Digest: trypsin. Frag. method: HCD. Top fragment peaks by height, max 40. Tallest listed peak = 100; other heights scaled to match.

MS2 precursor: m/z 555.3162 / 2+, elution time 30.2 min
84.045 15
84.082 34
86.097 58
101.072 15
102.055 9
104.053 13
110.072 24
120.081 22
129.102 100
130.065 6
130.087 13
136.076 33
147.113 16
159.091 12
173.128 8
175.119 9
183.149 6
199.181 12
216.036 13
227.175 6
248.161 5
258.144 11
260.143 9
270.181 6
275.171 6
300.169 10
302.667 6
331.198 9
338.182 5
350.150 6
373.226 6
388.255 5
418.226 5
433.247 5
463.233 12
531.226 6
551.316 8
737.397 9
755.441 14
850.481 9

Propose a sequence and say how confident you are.
MKLWYLQK 0.90

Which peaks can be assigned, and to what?
immonium Q-NH3 = 84.045; immonium K-NH3 = 84.082; immonium L/I = 86.097; immonium Q = 101.072; immonium M = 104.053; y(1)-H2O+ = 129.102; y(1)-NH3+ = 130.087; immonium Y = 136.076; y(1)+ = 147.113; immonium W = 159.091; y(2)-NH3+ = 258.144; b(2)+ = 260.143; y(2)+ = 275.171; b(3)+ = 373.226; y(3)+ = 388.255; b(6)++ = 418.226; int(LWY) = 463.233; y(4)+ = 551.316; y(5)+ = 737.397; y(6)+ = 850.481

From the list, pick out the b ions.
b2, b3 and b6.

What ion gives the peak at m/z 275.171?
The ion observed at m/z 275.171 is y(2)+. It represents the last 2 residues (QK), charge 1+.

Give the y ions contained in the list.
y1, y2, y3, y4, y5 and y6.

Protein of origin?
alpha-L-fucosidase (A0A068Y6A2), residues 375 to 382.